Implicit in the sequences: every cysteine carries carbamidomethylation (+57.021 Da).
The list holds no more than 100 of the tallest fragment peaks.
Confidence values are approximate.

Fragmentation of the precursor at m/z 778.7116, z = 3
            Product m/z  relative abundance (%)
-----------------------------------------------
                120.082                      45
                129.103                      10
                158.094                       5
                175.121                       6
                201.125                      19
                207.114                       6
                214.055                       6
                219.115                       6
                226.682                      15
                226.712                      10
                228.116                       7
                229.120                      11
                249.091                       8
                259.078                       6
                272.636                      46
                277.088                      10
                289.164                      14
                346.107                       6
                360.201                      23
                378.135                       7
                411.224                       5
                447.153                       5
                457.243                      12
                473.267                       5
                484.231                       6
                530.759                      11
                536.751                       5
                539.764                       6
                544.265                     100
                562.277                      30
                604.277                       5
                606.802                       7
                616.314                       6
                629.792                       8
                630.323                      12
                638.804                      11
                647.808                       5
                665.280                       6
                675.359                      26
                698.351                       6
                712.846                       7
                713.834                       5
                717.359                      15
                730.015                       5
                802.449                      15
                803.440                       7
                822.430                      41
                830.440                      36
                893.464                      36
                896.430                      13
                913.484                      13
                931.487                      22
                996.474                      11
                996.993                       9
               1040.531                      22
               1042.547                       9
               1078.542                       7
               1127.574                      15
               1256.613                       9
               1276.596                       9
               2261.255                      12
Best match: DRLSASSLTM(+15.99)ESFAFLW(+15.99)AGGR
Est. probability: 90%
Calculated monoisotopic mass: 2333.1110 Da
Error: +0.8 ppm
Share of listed intensity explained: 60%
Bonds covered: 15 of 20
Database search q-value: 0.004
Protein: Heterogeneous nuclear ribonucleoprotein U (HNRNPU, Q00839)
Organism: Homo sapiens
Precursor neutral mass: 2333.113 Da
Order not fixed by the main ion series: D1-A5
Peak labels: 120.082 is Imm-F, 158.094 is y1-NH3+, 175.121 is y1+, 201.125 is LS internal, 219.115 is FA internal, 228.116 is b4-NH3++, 249.091 is TM(+15.99) internal, 259.078 is M(+15.99)E-H2O internal, 277.088 is M(+15.99)E internal, 289.164 is y3+, 360.201 is y4+, 378.135 is TM(+15.99)E internal, 457.243 is b9-H2O++, 530.759 is b10-H2O++, 539.764 is b10++, 562.277 is y5+, 604.277 is b11++, 630.323 is b6+, 638.804 is b12-H2O++, 647.808 is b12++, 675.359 is y6+, 717.359 is b7+, 802.449 is a8+, 822.430 is y7+, 830.440 is b8+, 893.464 is y8+, 896.430 is y16++, 913.484 is b9-H2O+, 931.487 is b9+, 1040.531 is y9+, 1127.574 is y10+, 1256.613 is y11+, 1276.596 is b12-H2O+

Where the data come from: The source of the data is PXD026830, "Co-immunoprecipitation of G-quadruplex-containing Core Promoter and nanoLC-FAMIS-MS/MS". The sample under study is from Homo sapiens. Recorded for this sample: strain: HEK293T; material: nuclear extract; extract: pull-down with biotinylated G4-containing core promoter DNA; treatment: TMPyP4; dose: 20 µM. enzyme=trypsin. The peptide ions were fragmented by HCD; the mass spectrometer was Orbitrap Exploris 480.